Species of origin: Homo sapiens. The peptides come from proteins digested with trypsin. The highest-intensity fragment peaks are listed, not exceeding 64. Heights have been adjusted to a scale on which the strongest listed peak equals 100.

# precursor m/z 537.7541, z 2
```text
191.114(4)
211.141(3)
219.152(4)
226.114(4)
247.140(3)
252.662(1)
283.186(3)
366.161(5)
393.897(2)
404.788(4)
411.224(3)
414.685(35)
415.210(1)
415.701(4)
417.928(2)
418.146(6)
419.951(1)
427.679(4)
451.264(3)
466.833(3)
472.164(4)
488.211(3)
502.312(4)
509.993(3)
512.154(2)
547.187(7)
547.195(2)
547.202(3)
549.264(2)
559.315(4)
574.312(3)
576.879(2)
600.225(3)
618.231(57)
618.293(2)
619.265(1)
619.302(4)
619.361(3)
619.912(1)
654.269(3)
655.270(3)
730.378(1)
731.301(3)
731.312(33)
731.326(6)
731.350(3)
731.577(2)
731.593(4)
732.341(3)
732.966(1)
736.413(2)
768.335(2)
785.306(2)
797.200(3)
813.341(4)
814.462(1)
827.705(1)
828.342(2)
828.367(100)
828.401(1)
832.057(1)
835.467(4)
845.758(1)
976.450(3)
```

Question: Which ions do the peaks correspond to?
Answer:
| m/z | ion |
|---|---|
| 418.146 | y2 |
| 547.195 | y3 |
| 618.231 | y4 |
| 731.312 | y5 |
| 366.161 | y5²⁺ |
| 828.367 | y6 |
| 414.685 | y6²⁺ |
| 488.211 | y7²⁺ |
| 247.140 | b2 |
| 600.225 | y4-H2O |
| 219.152 | a2 |
| 411.224 | internal PLAE |

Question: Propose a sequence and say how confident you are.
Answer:
- VFPLAEY(ph)R - 99%

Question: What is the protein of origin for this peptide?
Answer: Transcriptional regulator Kaiso (ZBTB33, Q86T24), residues 530 to 537.